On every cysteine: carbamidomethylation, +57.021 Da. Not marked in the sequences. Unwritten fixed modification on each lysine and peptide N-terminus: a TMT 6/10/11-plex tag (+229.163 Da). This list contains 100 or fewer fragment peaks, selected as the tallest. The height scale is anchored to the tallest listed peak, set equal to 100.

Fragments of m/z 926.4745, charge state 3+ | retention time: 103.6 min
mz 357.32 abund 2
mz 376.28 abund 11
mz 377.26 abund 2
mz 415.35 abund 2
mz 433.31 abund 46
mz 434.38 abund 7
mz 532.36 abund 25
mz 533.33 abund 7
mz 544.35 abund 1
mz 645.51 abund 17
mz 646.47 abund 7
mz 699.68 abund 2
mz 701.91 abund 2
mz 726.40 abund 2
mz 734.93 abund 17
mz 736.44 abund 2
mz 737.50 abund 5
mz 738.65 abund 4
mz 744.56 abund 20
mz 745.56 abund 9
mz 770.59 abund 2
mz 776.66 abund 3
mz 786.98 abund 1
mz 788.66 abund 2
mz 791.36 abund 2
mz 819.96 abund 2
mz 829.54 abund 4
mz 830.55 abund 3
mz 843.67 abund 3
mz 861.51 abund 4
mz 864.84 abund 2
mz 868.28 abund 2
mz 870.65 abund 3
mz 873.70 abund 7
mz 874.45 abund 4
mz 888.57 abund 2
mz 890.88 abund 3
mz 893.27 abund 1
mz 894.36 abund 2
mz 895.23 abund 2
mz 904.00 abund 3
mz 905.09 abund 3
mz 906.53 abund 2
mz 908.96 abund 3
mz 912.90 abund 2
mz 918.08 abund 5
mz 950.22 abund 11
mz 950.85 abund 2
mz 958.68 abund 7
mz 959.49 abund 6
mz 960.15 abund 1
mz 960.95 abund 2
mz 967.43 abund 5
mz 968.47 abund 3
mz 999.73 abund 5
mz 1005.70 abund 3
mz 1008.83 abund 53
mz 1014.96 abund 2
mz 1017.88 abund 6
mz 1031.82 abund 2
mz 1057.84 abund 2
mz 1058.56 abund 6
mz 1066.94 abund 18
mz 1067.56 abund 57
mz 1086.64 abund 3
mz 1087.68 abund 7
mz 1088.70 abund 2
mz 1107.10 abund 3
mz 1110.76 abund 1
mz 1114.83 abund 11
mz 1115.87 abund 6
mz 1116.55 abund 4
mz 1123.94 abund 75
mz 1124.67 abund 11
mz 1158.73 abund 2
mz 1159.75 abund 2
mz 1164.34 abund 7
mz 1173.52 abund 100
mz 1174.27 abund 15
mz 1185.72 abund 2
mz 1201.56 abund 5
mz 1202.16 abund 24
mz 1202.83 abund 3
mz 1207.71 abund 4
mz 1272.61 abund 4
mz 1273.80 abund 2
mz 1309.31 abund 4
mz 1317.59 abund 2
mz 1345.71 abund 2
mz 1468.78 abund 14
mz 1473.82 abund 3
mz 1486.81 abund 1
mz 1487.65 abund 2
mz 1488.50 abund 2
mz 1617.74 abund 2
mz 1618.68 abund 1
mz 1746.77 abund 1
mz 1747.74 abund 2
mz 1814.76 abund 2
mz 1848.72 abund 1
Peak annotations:
376.28 → y1+
377.26 → y1+ isotope
433.31 → y2+
434.38 → y2+ isotope
532.36 → y3+ or b4+
645.51 → y4+
646.47 → y4+ isotope
744.56 → y5+
745.56 → y5+ isotope
829.54 → b7+
843.67 → y6+
958.68 → b8+
1008.83 → b18-H2O++
1066.94 → b19++
1086.64 → b9+
1114.83 → y19-H2O++ or b20-H2O++
1123.94 → y19++ or b20++
1173.52 → b21++
1617.74 → b14+
1618.68 → b14+ isotope
1746.77 → b15+
1747.74 → b15+ isotope
Interpretation: AGSSPSLEQDDGDEETSVVIVGK - secure
Mods: only the fixed ones; Theoretical neutral mass: 2776.4020 Da; Share of listed intensity explained: 54%; Bonds covered: 10 of 22; From protein: Serine/threonine-protein kinase/endoribonuclease IRE1 (ERN1, O75460); Protein positions: 546-568; Taxon: Homo sapiens; Precursor neutral mass: 2776.402 Da; Stretches of unproven order: A1-L7, D10-E14, T16-S17, I20-V21

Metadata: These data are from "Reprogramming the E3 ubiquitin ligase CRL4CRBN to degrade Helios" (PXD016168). Organism: Homo sapiens. Conditions of this sample: run type: fraction series; strain: Jurkat; material: cells; health: T-cell acute lymphoblastic leukemia cell line; time: 4 hours; tmt channels: vehicle (DMSO) x3, ALV1 1 µM, ALV2 1 µM; fraction: 8. Cleavage enzyme: trypsin. The spectra come from Orbitrap Fusion Lumos, and fragmentation was by CID. Expect fragment mass errors of up to 0.5 m/z.